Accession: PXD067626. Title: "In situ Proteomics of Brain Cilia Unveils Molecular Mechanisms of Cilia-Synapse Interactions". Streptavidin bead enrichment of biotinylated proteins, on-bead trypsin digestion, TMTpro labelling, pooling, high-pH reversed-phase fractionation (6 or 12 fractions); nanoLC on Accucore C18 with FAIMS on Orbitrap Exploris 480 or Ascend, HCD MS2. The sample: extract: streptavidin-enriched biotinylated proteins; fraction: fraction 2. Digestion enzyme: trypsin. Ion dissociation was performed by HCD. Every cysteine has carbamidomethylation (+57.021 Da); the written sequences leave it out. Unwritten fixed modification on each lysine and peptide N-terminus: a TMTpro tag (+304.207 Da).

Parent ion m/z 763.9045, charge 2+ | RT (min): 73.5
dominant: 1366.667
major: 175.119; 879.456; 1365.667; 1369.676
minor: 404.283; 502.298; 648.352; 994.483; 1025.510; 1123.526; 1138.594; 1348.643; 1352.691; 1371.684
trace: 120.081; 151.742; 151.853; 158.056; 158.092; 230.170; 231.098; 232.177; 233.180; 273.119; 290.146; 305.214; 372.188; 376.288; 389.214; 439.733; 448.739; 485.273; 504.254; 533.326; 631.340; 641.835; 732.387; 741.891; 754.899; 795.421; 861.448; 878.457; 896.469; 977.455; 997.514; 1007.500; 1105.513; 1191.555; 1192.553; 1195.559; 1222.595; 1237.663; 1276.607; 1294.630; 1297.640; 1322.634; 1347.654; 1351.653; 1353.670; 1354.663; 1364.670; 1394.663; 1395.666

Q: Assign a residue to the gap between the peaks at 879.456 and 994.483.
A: The two peaks differ by 115.027; this matches aspartate (D), residue mass 115.027.

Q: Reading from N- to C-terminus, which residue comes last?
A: Arginine [R].

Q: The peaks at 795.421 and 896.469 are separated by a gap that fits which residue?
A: The gap comes to 101.048. The residue that fits is threonine (T), residue mass 101.048.

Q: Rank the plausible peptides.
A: VEDFTELVDR - very strong

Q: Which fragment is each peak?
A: F immonium at 120.081, y_1-NH3 at 158.092, y_1 at 175.119, internal TE at 231.098, y_2-NH3 at 273.119, y_2 at 290.146, intact tag at 305.214, y_3-NH3 at 372.188, a_1 at 376.288, y_3 at 389.214, b_1 at 404.283, y_4-NH3 at 485.273, y_4 at 502.298, b_2 at 533.326, y_5 at 631.340, b_3 at 648.352, y_6 at 732.387, parent-H2O++ at 754.899, b_4 at 795.421, y_7-H2O at 861.448, b_5-H2O at 878.457, y_7 at 879.456, b_5 at 896.469, y_8-NH3 at 977.455, y_8 at 994.483, a_6 at 997.514, b_6-H2O at 1007.500, b_6 at 1025.510, y_9-H2O at 1105.513, y_9 at 1123.526, b_7 at 1138.594, b_8 at 1237.663, b_9 at 1352.691

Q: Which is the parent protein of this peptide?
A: Glycine dehydrogenase (decarboxylating), mitochondrial (Gldc, Q91W43), residues 278 to 287.